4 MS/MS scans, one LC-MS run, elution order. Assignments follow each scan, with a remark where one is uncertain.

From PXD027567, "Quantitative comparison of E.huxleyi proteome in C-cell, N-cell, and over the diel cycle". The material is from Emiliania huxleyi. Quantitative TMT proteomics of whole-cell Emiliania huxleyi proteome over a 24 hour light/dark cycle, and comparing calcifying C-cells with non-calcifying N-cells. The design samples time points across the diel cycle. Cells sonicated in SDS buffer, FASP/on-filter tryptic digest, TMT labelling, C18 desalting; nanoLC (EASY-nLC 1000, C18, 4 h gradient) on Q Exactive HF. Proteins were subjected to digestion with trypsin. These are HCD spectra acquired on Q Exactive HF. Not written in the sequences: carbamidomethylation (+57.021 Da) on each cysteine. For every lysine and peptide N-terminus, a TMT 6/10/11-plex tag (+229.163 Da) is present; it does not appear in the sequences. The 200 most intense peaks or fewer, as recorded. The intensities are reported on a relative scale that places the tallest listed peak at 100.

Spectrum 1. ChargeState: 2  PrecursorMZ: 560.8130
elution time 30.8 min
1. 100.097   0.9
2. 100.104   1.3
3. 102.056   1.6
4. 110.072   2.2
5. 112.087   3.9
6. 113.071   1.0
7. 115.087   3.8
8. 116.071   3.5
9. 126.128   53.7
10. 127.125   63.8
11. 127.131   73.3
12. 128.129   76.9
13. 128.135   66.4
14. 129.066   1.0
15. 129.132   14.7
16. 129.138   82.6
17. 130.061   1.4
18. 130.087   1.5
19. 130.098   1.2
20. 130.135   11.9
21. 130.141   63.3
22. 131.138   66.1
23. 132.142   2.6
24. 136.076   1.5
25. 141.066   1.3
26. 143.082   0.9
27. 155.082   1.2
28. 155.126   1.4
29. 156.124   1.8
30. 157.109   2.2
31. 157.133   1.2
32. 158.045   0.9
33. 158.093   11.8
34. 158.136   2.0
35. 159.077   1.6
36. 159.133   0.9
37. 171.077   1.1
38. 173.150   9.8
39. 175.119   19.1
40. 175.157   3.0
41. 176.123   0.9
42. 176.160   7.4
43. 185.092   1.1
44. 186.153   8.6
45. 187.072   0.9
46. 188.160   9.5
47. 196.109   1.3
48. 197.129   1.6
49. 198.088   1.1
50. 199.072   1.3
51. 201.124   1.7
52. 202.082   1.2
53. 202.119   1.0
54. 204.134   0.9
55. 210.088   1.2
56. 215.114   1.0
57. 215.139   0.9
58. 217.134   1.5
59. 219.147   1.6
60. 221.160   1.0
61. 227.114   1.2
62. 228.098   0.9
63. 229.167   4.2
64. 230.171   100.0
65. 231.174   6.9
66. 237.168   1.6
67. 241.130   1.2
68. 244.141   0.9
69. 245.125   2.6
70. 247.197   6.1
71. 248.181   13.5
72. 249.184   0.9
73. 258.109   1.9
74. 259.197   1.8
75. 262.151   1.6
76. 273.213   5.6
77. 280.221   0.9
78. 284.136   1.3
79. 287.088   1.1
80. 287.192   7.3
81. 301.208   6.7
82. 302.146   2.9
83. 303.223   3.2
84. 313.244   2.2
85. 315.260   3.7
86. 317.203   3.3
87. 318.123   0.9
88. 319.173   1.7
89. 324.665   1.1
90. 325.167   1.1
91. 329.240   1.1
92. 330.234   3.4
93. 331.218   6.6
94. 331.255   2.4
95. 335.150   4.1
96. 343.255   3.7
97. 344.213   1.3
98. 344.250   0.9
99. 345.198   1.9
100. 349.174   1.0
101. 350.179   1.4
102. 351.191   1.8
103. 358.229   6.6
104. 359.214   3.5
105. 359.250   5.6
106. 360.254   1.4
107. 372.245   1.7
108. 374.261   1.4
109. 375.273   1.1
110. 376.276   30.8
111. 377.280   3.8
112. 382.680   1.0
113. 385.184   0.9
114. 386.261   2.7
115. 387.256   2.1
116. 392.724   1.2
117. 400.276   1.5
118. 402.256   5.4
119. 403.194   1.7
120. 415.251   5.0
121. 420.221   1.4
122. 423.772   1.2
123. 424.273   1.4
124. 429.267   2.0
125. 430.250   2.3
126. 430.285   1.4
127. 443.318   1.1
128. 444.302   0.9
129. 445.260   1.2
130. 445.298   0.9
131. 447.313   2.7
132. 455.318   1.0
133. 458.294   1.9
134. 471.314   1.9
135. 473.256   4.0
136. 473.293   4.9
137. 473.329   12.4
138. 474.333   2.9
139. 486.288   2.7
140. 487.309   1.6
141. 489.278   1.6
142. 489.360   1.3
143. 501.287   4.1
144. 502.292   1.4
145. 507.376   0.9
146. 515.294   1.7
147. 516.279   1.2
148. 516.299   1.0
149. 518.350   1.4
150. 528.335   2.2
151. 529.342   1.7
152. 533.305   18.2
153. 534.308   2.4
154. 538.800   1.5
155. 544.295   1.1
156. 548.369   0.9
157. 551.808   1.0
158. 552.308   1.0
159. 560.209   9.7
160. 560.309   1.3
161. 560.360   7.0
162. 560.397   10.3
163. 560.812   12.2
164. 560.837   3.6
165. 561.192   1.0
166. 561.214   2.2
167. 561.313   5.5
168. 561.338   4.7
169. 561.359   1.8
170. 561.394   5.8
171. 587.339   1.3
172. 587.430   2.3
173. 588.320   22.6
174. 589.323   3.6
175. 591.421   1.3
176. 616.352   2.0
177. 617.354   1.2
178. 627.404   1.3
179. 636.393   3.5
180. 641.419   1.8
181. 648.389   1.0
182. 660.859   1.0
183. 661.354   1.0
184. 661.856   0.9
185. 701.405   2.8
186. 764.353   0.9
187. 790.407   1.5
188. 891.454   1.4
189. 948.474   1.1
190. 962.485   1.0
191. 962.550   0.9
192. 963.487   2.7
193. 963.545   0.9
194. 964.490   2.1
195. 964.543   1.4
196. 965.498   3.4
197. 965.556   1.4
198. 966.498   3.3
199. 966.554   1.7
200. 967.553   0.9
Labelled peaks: 112.087 = immonium R-NH3, 126.128 = reporter ion, 127.125 = reporter ion, 127.131 = reporter ion, 128.129 = reporter ion, 128.135 = reporter ion, 129.132 = reporter ion, 129.138 = reporter ion, 130.135 = reporter ion, 130.141 = reporter ion, 131.138 = reporter ion, 132.142 = reporter ion isotope, 157.109 = y1-H2O, 158.093 = y1-NH3, 175.119 = y1, 176.123 = y1 isotope, 230.171 = tag ion, 231.174 = tag ion isotope, 244.141 = y2-H2O, 245.125 = y2-NH3, 258.109 = int(AAD), 262.151 = y2, 302.146 = y3-NH3, 303.223 = a1, 319.173 = y3, 331.218 = b1, 374.261 = a2, 402.256 = b2, 403.194 = y4-NH3, 420.221 = y4, 445.298 = a3, 473.293 = b3, 515.294 = y5-H2O, 516.279 = y5-NH3, 516.299 = y5-H2O isotope, 533.305 = y5, 534.308 = y5 isotope, 551.808 = precursor-H2O^2, 552.308 = precursor-H2O^2 isotope, 560.812 = precursor^2, 588.320 = b4, 589.323 = b4 isotope, 701.405 = b5, 790.407 = y8
Rank 1: TAADLTGSR
Certainty: almost certain, 98%
Mass error: +2.5 ppm
Bonds covered: 8 of 8
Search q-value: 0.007
Residues the ladder does not order: none

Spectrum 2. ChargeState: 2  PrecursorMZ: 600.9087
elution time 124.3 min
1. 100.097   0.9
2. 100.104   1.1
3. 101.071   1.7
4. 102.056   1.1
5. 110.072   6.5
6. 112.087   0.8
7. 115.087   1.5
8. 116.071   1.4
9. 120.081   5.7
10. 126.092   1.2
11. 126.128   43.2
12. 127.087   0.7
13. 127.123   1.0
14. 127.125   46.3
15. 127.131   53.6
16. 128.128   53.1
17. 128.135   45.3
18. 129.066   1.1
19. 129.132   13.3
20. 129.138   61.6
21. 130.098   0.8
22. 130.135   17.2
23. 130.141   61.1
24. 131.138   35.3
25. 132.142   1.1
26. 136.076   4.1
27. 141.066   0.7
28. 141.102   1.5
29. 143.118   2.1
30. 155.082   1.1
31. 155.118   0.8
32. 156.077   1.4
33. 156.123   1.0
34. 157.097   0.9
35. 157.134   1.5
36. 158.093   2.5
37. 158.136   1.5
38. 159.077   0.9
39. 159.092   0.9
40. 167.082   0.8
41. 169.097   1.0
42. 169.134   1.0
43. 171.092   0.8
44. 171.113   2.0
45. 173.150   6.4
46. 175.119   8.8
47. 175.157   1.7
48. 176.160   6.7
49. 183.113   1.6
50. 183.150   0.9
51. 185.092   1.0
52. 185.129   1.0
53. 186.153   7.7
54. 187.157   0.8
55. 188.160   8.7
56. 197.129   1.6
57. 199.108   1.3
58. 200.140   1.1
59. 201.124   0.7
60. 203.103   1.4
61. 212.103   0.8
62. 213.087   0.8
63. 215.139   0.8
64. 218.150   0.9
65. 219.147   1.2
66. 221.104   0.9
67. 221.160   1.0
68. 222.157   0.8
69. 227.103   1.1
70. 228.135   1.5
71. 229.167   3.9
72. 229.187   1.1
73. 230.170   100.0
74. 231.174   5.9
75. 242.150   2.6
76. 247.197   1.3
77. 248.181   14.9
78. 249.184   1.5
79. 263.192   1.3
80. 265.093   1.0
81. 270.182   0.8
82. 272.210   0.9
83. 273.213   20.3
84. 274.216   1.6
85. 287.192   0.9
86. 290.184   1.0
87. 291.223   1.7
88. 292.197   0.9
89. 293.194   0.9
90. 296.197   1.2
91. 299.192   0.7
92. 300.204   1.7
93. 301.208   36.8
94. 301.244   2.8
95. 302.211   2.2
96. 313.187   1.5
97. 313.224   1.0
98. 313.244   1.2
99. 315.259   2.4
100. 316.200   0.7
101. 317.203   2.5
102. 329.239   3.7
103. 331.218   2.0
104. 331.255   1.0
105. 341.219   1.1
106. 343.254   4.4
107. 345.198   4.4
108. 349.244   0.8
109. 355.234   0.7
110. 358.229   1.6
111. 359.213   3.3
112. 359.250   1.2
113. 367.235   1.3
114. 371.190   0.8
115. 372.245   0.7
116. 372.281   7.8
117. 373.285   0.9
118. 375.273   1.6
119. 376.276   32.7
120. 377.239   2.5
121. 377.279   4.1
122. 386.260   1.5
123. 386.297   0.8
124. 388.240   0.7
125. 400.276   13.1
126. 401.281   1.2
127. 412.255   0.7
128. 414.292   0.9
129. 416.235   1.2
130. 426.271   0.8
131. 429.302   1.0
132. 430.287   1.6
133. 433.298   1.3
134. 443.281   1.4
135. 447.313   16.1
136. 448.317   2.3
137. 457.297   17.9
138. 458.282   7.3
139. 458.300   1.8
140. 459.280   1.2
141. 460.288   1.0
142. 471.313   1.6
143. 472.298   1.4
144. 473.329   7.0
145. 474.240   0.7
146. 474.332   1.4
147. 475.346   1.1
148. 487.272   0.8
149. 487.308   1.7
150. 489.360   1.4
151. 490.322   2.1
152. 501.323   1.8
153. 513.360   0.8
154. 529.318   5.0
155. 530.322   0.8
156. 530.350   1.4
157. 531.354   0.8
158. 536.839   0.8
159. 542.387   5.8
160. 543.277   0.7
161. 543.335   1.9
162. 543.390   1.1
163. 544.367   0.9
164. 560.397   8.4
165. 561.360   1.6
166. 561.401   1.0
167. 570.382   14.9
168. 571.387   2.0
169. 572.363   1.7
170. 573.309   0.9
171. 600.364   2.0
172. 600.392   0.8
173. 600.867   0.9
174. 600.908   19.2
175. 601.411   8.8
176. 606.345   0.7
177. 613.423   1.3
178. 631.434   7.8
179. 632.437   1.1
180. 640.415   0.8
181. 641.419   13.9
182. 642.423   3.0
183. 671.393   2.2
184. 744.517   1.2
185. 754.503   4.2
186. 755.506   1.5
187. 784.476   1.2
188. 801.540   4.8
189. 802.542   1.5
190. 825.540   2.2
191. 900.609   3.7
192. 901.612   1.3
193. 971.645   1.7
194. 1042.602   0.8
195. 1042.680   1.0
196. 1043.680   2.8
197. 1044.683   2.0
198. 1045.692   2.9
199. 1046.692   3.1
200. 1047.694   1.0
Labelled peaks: 126.128 = reporter ion, 127.123 = reporter ion, 127.125 = reporter ion, 127.131 = reporter ion, 128.128 = reporter ion, 128.135 = reporter ion, 129.132 = reporter ion, 129.138 = reporter ion, 130.135 = reporter ion, 130.141 = reporter ion, 131.138 = reporter ion, 132.142 = reporter ion isotope, 230.170 = tag ion, 231.174 = tag ion isotope, 242.150 = int(GLA), 270.182 = int(VGL), 273.213 = a1, 274.216 = a1 isotope, 301.208 = b1, 302.211 = b1 isotope, 341.219 = int(VGLA), 355.234 = int(GLAL), 359.250 = y1-NH3, 372.281 = a2, 373.285 = a2 isotope, 376.276 = y1, 377.279 = y1 isotope, 400.276 = b2, 401.281 = b2 isotope, 429.302 = a3, 430.287 = y2-NH3, 447.313 = y2, 448.317 = y2 isotope, 457.297 = b3, 458.300 = b3 isotope, 542.387 = y3-H2O, 543.390 = y3-H2O isotope, 560.397 = y3, 561.401 = y3 isotope, 570.382 = b4, 571.387 = b4 isotope, 600.908 = precursor^2, 601.411 = precursor^2 isotope, 613.423 = y4-H2O, 631.434 = y4, 632.437 = y4 isotope, 641.419 = b5, 642.423 = b5 isotope, 744.517 = y5, 754.503 = b6, 755.506 = b6 isotope, 801.540 = y6, 802.542 = y6 isotope, 825.540 = b7, 900.609 = y7, 901.612 = y7 isotope
Rank 1: AVGLALAK
Certainty: highly likely, 95%
Mass error: +1.8 ppm
Bonds covered: 7 of 7
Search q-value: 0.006
Source protein: Dihydrolipoamide acetyltransferase component of pyruvate dehydrogenase complex (EMIHUDRAFT_448908, R1DWX5)
Residues the ladder does not order: none

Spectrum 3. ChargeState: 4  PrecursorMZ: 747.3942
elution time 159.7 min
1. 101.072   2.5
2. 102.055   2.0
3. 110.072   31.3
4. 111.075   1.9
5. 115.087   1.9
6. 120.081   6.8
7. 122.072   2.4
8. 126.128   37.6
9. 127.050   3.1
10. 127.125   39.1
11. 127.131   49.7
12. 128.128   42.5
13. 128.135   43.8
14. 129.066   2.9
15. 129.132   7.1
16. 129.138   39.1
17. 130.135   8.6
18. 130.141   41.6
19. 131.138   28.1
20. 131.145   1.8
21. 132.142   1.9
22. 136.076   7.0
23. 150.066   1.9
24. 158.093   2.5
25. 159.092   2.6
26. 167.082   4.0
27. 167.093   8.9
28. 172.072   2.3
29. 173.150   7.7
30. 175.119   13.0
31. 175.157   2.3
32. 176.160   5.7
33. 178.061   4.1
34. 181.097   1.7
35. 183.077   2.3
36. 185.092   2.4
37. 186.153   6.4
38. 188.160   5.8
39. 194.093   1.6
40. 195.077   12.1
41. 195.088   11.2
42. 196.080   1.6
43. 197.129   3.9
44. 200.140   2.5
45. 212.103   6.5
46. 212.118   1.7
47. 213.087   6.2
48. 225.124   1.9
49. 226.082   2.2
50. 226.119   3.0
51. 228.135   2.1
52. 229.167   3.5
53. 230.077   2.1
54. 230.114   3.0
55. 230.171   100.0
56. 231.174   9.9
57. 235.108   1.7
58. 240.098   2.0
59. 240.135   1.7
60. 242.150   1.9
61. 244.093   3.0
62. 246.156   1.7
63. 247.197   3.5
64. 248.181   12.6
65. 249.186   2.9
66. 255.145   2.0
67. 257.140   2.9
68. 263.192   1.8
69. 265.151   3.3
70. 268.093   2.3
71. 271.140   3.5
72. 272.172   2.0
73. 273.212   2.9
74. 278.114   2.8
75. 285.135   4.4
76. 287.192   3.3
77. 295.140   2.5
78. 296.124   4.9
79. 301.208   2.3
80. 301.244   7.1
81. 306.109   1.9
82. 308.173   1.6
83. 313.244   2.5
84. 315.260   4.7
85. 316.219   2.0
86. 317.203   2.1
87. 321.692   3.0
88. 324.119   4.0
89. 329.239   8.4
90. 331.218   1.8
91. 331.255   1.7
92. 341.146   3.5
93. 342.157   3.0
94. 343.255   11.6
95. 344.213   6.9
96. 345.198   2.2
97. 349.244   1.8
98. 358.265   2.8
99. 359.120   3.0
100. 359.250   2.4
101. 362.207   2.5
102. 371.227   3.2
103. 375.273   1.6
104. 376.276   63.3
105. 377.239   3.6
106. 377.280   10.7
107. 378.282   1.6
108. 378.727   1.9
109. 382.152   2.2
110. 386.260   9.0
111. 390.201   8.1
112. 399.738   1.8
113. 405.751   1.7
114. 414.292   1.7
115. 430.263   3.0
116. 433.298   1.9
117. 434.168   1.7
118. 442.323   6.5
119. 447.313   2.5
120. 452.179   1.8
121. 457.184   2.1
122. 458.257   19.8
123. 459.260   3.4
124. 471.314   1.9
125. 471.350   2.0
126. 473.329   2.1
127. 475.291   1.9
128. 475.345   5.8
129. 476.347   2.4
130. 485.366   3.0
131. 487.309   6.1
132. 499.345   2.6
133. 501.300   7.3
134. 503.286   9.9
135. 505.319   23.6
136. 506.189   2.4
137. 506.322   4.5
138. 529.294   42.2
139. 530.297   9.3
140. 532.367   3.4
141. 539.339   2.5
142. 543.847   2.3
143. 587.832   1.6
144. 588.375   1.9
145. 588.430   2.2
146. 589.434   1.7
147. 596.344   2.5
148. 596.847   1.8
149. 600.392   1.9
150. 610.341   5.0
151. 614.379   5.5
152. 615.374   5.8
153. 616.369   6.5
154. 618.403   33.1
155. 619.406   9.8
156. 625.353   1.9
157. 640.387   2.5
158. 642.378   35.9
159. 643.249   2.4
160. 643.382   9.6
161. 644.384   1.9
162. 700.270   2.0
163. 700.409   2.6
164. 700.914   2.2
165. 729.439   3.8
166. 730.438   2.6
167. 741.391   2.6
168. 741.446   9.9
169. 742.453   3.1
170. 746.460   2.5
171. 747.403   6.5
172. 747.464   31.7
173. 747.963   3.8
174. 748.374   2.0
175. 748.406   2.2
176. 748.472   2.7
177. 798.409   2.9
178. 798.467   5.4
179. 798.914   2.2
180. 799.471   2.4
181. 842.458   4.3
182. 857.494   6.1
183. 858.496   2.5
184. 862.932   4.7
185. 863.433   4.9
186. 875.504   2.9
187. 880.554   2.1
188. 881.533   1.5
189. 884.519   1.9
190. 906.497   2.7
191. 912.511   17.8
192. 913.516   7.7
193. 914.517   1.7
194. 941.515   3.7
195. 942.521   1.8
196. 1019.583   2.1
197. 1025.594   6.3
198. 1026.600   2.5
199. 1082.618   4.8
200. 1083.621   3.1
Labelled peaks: none
Rank 1: no peptide assigned

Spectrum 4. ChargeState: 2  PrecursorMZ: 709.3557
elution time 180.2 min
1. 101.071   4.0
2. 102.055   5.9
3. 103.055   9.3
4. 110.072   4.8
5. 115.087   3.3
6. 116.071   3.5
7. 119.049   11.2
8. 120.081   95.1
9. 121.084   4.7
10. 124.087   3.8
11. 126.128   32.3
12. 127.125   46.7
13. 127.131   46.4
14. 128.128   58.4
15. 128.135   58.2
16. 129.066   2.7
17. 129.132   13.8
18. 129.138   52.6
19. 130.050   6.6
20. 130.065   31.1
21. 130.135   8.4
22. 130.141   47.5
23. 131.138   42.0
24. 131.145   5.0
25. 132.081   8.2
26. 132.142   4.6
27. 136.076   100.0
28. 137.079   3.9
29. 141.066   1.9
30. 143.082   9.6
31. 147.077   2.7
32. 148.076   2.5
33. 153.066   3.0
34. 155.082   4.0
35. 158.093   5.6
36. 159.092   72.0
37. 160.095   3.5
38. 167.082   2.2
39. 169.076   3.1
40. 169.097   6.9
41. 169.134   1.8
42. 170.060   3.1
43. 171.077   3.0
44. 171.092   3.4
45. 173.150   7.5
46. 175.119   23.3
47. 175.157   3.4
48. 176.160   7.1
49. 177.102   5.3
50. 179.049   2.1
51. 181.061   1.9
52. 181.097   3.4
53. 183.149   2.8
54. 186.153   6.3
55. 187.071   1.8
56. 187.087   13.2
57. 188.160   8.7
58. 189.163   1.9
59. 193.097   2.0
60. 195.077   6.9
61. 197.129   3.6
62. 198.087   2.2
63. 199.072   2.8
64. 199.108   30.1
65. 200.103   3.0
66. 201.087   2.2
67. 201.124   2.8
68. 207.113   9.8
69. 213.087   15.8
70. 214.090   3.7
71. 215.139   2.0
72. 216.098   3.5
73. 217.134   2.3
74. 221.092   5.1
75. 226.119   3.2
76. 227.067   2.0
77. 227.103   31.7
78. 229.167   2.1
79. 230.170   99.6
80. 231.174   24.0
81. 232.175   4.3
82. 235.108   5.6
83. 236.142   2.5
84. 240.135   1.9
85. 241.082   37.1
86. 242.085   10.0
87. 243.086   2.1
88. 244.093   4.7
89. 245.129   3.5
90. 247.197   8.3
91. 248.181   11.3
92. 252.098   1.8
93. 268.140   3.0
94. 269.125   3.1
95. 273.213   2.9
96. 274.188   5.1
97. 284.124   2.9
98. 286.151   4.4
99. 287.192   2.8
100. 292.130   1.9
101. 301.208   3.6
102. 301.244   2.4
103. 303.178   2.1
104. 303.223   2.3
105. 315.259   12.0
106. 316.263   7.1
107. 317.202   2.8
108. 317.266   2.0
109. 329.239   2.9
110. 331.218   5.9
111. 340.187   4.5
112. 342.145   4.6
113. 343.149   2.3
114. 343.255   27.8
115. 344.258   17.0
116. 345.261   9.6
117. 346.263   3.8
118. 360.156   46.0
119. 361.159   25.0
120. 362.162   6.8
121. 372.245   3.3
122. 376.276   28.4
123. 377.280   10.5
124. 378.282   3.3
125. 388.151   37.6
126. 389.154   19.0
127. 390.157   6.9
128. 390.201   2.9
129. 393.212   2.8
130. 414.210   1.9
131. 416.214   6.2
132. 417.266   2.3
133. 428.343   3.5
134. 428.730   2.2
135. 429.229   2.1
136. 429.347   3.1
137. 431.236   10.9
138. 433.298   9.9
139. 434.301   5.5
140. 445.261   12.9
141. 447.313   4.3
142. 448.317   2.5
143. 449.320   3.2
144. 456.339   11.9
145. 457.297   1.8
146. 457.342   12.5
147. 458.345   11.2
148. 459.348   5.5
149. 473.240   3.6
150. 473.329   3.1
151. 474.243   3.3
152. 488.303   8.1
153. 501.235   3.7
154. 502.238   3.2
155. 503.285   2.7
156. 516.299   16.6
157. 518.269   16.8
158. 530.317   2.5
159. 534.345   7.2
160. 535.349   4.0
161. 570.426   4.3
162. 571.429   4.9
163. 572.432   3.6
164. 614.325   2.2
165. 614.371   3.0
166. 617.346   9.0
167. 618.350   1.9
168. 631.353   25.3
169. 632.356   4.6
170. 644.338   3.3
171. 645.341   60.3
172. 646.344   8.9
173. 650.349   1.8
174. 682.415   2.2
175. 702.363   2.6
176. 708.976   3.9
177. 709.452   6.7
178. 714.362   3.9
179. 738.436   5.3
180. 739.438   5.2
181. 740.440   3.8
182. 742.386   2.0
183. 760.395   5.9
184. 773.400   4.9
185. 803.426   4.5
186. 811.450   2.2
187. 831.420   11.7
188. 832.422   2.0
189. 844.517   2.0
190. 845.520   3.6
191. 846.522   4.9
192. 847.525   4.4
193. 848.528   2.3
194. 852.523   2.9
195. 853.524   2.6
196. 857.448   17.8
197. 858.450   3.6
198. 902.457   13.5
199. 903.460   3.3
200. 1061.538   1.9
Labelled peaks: none
Rank 1: none found
Part of the spectrum fits: TNAEWAYGFPELSGAQR (3+, m/z 709.35): 175.119 = y1, 303.178 = y2, 431.236 = y4, 445.261 = b2, 516.299 = b3, 518.269 = y5, 631.353 = y6, 645.341 = b4, 760.395 = y7, 831.420 = b5, 857.448 = y8, 902.457 = b6, 1061.538 = y10